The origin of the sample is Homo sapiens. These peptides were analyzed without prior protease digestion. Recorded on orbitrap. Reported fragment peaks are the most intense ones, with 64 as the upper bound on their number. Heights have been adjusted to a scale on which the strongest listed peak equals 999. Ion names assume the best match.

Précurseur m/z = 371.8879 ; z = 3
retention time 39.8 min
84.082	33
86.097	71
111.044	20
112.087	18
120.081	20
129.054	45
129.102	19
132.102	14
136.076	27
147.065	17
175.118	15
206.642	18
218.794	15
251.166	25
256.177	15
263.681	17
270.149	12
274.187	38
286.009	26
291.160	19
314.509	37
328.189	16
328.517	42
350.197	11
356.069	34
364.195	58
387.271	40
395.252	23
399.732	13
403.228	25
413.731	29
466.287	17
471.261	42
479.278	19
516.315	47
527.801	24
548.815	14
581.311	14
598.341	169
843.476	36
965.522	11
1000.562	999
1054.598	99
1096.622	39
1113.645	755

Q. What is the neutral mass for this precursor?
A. The expression (m/z − 1.00728) × 3 evaluates to 1112.642 Da.

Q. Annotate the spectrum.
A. {"y1 +L": 132.102, "y3 +VR": 387.271, "y4 +E": 516.315, "y8^2+": 479.278, "b2 +RV": 256.177, "b3^2+ +R": 206.642, "b5 +AD": 598.341, "b6^2+ +E": 364.195, "b7^2+ +V": 413.731, "b3-NH3": 395.252, "b4-NH3": 466.287, "b5-NH3": 581.311, "b5-NH3^2+": 291.160, "b8-NH3": 965.522, "p": 1113.645, "immonium L/I": 86.097, "immonium R-NH3": 112.087}

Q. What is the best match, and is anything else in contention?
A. RVRADEVRL (99%)